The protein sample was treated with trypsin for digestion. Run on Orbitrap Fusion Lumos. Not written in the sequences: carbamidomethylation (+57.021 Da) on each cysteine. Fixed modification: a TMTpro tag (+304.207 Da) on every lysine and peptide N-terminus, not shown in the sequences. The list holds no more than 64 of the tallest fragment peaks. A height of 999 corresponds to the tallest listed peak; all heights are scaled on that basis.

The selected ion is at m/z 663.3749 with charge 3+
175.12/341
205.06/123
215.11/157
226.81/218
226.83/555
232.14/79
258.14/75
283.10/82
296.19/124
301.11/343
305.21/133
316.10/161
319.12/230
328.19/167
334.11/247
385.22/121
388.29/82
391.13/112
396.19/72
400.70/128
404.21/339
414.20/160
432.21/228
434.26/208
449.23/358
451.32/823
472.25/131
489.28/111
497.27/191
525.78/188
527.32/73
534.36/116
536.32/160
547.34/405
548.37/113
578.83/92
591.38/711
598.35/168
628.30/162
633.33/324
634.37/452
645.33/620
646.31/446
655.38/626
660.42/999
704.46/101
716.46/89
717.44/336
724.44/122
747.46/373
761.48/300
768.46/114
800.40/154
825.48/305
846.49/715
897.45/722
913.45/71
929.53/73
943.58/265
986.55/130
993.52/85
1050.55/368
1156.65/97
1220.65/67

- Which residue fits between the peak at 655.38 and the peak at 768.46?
  Between the peaks lies a gap of 113.08, matching leucine or isoleucine (L/I), for which the residue mass is 113.08.

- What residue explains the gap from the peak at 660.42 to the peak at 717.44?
  A gap of 57.02 fits glycine (G), residue mass 57.02.

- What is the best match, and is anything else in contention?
  EILGEM[Oxidation]GLGLGM[Oxidation]K
Estimated confidence: high, 99%

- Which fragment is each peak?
  660.42 [b3], 451.32 [y1], 846.49 [b5], 591.38 [y3-64], 655.38 [y3], 547.34 [b2], 1050.55 [b7], 717.44 [b4], 825.48 [y5], 761.48 [y5-64], 334.11 [int. GEM[Oxidation]], 434.26 [b1], 598.35 [y2], 328.19 [y3^2], 316.10 [int. GEM[Oxidation]-18], 305.21 [intact tag], 986.55 [b7-64], 296.19 [y3-64^2], 534.36 [y2-64], 768.46 [y4], 391.13 [int. GEM[Oxidation]G], 704.46 [y4-64], 1156.65 [b9-64], 929.53 [b6-64], 1220.65 [b9]